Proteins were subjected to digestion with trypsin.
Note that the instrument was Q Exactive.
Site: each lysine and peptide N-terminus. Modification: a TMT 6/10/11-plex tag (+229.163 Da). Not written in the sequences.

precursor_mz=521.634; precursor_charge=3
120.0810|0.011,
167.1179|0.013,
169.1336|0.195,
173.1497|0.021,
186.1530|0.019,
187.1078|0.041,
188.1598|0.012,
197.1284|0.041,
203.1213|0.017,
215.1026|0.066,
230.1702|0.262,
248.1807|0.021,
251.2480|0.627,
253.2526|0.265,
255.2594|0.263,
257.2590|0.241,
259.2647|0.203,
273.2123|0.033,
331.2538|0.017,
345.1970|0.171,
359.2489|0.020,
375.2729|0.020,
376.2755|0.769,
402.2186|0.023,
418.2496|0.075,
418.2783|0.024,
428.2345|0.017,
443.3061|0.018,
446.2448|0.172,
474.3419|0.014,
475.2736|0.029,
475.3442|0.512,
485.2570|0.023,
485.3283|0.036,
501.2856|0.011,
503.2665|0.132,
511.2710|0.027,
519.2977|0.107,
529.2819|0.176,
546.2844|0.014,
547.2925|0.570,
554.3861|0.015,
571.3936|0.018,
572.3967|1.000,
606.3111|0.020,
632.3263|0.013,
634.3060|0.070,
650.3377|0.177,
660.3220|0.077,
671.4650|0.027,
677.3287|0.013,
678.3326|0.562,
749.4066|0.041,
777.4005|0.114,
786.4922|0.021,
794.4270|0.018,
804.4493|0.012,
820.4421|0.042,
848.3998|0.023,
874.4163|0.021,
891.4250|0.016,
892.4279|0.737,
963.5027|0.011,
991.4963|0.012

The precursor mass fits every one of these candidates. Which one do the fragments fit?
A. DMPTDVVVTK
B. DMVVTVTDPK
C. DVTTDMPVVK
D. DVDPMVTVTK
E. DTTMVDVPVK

Choice E (DTTMVDVPVK). A count of matched b and y ions gives 2 for A, 2 for B, 5 for C, 2 for D and 12 for E.

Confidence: 0.99
Ions assigned: 169.1336 (internal VP-CO), 187.1078 (internal VD-CO), 197.1284 (internal VP), 215.1026 (internal VD), 230.1702 (cleaved tag), 345.1970 (b1), 359.2489 (y1-NH3), 376.2755 (y1), 418.2496 (a2), 428.2345 (b2-H2O), 446.2448 (b2), 475.3442 (y2), 519.2977 (a3), 529.2819 (b3-H2O), 547.2925 (b3), 554.3861 (y3-H2O), 572.3967 (y3), 650.3377 (a4), 660.3220 (b4-H2O), 671.4650 (y4), 678.3326 (b4), 749.4066 (a5), 777.4005 (b5), 786.4922 (y5), 874.4163 (b6-H2O), 892.4279 (b6), 963.5027 (a7), 991.4963 (b7)